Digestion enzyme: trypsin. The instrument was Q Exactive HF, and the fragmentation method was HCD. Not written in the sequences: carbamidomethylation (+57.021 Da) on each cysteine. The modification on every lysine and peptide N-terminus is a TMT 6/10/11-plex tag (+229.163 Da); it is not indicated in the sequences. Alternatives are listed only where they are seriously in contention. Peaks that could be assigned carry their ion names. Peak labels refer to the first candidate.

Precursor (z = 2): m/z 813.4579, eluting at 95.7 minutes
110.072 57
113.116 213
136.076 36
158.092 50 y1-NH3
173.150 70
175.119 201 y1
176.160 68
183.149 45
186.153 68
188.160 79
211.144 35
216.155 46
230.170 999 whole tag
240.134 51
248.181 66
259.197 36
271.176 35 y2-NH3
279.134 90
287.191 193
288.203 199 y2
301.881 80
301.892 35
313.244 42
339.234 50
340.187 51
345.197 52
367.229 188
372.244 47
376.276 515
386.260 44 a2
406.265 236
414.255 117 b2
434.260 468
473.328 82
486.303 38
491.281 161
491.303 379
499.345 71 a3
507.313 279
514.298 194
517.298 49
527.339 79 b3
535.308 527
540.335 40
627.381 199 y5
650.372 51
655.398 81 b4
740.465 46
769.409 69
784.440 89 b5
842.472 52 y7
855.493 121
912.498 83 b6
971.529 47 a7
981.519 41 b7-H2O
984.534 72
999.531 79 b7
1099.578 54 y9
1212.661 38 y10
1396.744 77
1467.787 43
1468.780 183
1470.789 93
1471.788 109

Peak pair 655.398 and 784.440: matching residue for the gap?
Spacing 129.042 -> glutamate (E), residue mass 129.043.

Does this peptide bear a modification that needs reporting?
Nope.

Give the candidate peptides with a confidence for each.
PSIQEQSPLELR - very strong, 99%

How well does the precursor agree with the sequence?
Compared with the calculated m/z (813.4566), the error amounts to +1.6 ppm.

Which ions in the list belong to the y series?
y1, y2, y5, y7, y9 and y10.